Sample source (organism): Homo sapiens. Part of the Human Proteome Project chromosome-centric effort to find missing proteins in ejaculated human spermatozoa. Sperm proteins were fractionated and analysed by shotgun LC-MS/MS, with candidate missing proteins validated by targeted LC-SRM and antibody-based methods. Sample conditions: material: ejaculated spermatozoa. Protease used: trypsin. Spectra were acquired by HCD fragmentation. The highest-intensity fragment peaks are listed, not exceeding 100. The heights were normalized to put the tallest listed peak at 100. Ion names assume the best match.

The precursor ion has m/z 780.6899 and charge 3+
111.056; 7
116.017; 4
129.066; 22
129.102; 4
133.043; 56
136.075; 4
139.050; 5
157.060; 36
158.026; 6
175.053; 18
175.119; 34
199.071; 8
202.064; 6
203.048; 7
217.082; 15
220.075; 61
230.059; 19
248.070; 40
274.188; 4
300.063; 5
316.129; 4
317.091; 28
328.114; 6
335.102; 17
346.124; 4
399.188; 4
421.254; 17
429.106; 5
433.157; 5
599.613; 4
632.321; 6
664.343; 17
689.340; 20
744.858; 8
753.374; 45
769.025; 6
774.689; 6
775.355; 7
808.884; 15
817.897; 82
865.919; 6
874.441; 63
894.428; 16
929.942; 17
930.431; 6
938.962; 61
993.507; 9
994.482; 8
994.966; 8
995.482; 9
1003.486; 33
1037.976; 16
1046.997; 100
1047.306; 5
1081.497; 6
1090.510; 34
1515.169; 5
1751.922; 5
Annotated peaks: {"1046.997": "y17++", "817.897": "y13++", "874.441": "y14++", "220.075": "a2+", "938.962": "y15++", "133.043": "a1+", "753.374": "y12++", "248.070": "b2+", "1090.510": "y18++", "175.119": "y1+", "1003.486": "y16++", "317.091": "b3-H2O+", "689.340": "y11++", "230.059": "b2-H2O+", "664.343": "y5+", "335.102": "b3+", "421.254": "y3+", "929.942": "y15-H2O++", "1037.976": "y17-H2O++", "894.428": "y7+", "217.082": "int(SE)", "808.884": "y13-H2O++", "993.507": "y8+", "994.966": "y16-NH3++", "199.071": "int(SE-H2O)", "744.858": "y12-NH3++", "994.482": "y16-H2O++", "774.689": "parent-H2O+++", "1081.497": "y18-H2O++", "865.919": "y14-NH3++", "930.431": "y15-NH3++", "632.321": "y10++", "328.114": "int(SEE-H2O)", "433.157": "int(SSEE)", "274.188": "y2+", "346.124": "int(SEE)"}
Peptide: C[Carbamidomethyl]SSEELEQNNRVTENEFVR
Probability correct: 99%
Chemical formula: C94H150N30O38S; Precursor error: +1.3 ppm; Explained intensity: 84%; Protein: Coiled-coil domain-containing protein 40 (CCDC40, Q4G0X9); Protein's organism: Homo sapiens; Measured neutral mass: 2339.048 Da; Order not shown by the fragments: N10-R11, T13-E14, N15-E16